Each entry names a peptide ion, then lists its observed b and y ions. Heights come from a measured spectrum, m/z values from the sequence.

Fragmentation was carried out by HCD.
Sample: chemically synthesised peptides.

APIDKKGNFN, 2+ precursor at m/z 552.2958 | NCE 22
(133.061 4) <y1+>; (169.097 19) <b2+>; (280.129 3) <y2+>; (282.181 10) <b3+>
(397.208 19) <b4+>; (468.251 20) <y8++>; (486.269 32) <b9++>; (516.777 100) <y9++>
(525.303 6) <b5+>; (579.289 6) <y5+>; (653.398 5) <b6+>; (707.383 19) <y6+>
(822.410 25) <y7+>; (824.462 3) <b8+>; (935.495 24) <y8+>

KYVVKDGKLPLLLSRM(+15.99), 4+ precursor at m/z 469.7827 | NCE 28
(166.053 3) <y1+>; (261.639 17) <y4++>; (292.166 2) <b2+>; (318.181 8) <y5++>
(322.154 3) <y2+>; (367.216 2) <b6++>; (376.897 12) <b10+++>; (391.234 6) <b3+>
(409.186 70) <y3+>; (414.592 22) <b11+++>; (423.249 7) <y7++>; (452.287 17) <b12+++>
(459.774 2) <b8++>; (462.943 2) <y12+++>; (479.791 1) <y8++>; (489.981 3) <b13+++>
(490.302 11) <b4+>; (516.316 10) <b9++>; (522.270 100) <y4+>; (528.988 2) <y14+++>
(543.839 2) <y9++>; (564.842 8) <b10++>; (571.026 1) <b15+++>; (572.350 4) <y10++>
(583.343 8) <y15+++>; (618.397 2) <b5+>; (621.384 39) <b11++>; (629.863 7) <y11++>
(635.354 35) <y5+>; (677.926 25) <b12++>; (693.911 2) <y12++>; (748.439 3) <y6+>
(845.491 4) <y7+>; (1031.625 1) <b9+>

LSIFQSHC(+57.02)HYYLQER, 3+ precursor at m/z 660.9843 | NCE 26
(175.119 4) <y1+>; (201.123 22) <b2+>; (314.207 2) <b3+>; (436.219 2) <y6++>
(461.276 1) <b4+>; (504.749 2) <y7++>; (545.304 6) <y4+>; (555.761 5) <b9++>
(584.764 5) <y8++>; (637.293 7) <b10++>; (653.293 10) <y9++>; (696.809 29) <y10++>
(708.367 13) <y5+>; (718.824 1) <b11++>; (760.839 25) <y11++>; (834.373 100) <y12++>
(871.431 9) <y6+>; (890.915 56) <y13++>; (934.431 52) <y14++>; (1008.490 4) <y7+>
(1168.520 3) <y8+>

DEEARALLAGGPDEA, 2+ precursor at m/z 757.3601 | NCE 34
(219.098 8) <y2+>; (245.077 42) <b2+>; (334.124 6) <y3+>; (374.119 10) <b3+>
(393.193 3) <b7++>; (431.177 78) <y4+>; (445.157 3) <b4+>; (449.735 2) <b8++>
(485.254 2) <b9++>; (488.199 28) <y5+>; (513.764 2) <b10++>; (542.275 2) <b11++>
(545.220 18) <y6+>; (601.258 28) <b5+>; (616.257 17) <y7+>; (672.295 23) <b6+>
(729.341 6) <y8+>; (785.379 64) <b7+>; (898.463 100) <b8+>; (913.463 2) <y10+>
(969.500 100) <b9+>; (1026.521 62) <b10+>; (1069.564 7) <y11+>; (1083.543 93) <b11+>
(1140.601 6) <y12+>; (1269.643 3) <y13+>; (1295.623 18) <b13+>

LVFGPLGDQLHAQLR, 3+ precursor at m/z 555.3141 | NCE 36
(175.119 14) <y1+>; (213.160 36) <b2+>; (288.203 9) <y2+>; (312.682 7) <y5++>
(369.224 2) <y6++>; (416.262 14) <y3+>; (417.250 4) <b4+>; (433.254 3) <y7++>
(487.299 44) <y4+>; (490.767 5) <y8++>; (519.278 43) <y9++>; (575.820 27) <y10++>
(624.358 100) <y5+>; (624.840 26) <b12++>; (652.857 31) <y12++>; (726.391 6) <y13++>
(737.442 25) <y6+>; (865.500 27) <y7+>; (980.527 16) <y8+>; (1037.549 61) <y9+>
(1150.633 18) <y10+>; (1247.686 3) <y11+>; (1248.674 2) <b12+>; (1304.707 2) <y12+>

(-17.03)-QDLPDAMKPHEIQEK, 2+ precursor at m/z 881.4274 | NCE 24
(147.113 6) <y1+>; (276.155 11) <y2+>; (404.214 18) <y3+>; (517.298 19) <y4+>
(552.230 27) <b5+>; (605.816 60) <y10++>; (623.267 62) <b6+>; (646.341 6) <y5+>
(679.824 5) <b12++>; (711.856 76) <y12++>; (743.853 13) <b13++>; (754.308 11) <b7+>
(768.398 77) <y13++>; (783.400 4) <y6+>; (808.375 32) <b14++>; (880.452 100) <y7+>
(1008.547 29) <y8+>; (1116.514 9) <b10+>; (1139.588 17) <y9+>; (1210.625 6) <y10+>
(1245.557 12) <b11+>; (1325.652 6) <y11+>; (1358.641 16) <b12+>; (1486.699 9) <b13+>

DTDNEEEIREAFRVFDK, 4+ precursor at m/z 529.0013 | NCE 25
(147.113 3) <y1+>; (217.082 16) <b2+>; (427.575 2) <y10+++>; (470.589 2) <y11+++>
(513.604 9) <y12+++>; (556.618 7) <y13+++>; (594.632 22) <y14+++>; (632.974 100) <y15+++>
(666.657 3) <y16+++>; (834.423 1) <y13++>

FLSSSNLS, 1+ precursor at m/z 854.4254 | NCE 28
(261.160 65) <b2+>; (348.192 44) <b3+>; (420.209 9) <y4+>; (435.224 6) <b4+>
(507.241 12) <y5+>; (522.256 8) <b5+>; (594.273 23) <y6+>; (636.299 55) <b6+>
(749.383 100) <b7+>

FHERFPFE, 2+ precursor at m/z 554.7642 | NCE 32
(148.060 8) <y1+>; (285.135 47) <b2+>; (285.643 4) <b4++>; (295.129 6) <y2+>
(359.177 14) <b5++>; (392.182 15) <y3+>; (407.703 33) <b6++>; (414.177 4) <b3+>
(481.238 100) <b7++>; (539.250 5) <y4+>; (570.278 13) <b4+>; (695.351 20) <y5+>
(717.347 18) <b5+>; (814.399 3) <b6+>; (824.394 91) <y6+>; (961.453 16) <y7+>

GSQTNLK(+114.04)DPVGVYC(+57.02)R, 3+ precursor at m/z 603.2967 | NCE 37
(145.061 4) <b2+>; (175.119 9) <y1+>; (273.119 2) <b3+>; (335.150 4) <y2+>
(374.167 2) <b4+>; (425.716 4) <y7++>; (498.213 19) <y3+>; (597.281 8) <y4+>
(601.294 3) <b6+>; (654.303 100) <y5+>; (753.371 17) <y6+>; (832.415 2) <y13++>
(850.424 56) <y7+>; (958.459 2) <b8+>; (965.451 10) <y8+>; (1207.589 2) <y9+>

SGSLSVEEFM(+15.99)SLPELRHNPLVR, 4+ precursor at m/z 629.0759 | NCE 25
(145.061 5) <b2+>; (175.119 5) <y1+>; (232.093 9) <b3+>; (345.177 4) <b4+>
(410.907 9) <y10+++>; (432.209 5) <b5+>; (484.324 4) <y4+>; (502.809 3) <y8++>
(575.647 6) <y14+++>; (615.857 100) <y10++>; (661.675 4) <y16+++>; (672.399 4) <y11++>
(694.698 8) <y17+++>; (715.915 34) <y12++>; (723.709 18) <y18+++>; (761.404 5) <y19+++>
(789.433 14) <y13++>; (790.414 4) <y20+++>; (862.967 6) <y14++>; (927.488 9) <y15++>
(992.009 8) <y16++>; (1170.498 5) <b11+>

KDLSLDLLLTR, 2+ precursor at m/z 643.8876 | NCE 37
(175.119 36) <y1+>; (244.129 39) <b2+>; (276.167 15) <y2+>; (357.213 22) <b3+>
(389.251 18) <y3+>; (444.245 7) <b4+>; (502.335 22) <y4+>; (557.329 5) <b5+>
(615.419 100) <y5+>; (672.356 5) <b6+>; (730.446 55) <y6+>; (785.440 3) <b7+>
(843.530 38) <y7+>; (898.524 2) <b8+>; (930.562 82) <y8+>; (1043.646 62) <y9+>
(1158.673 71) <y10+>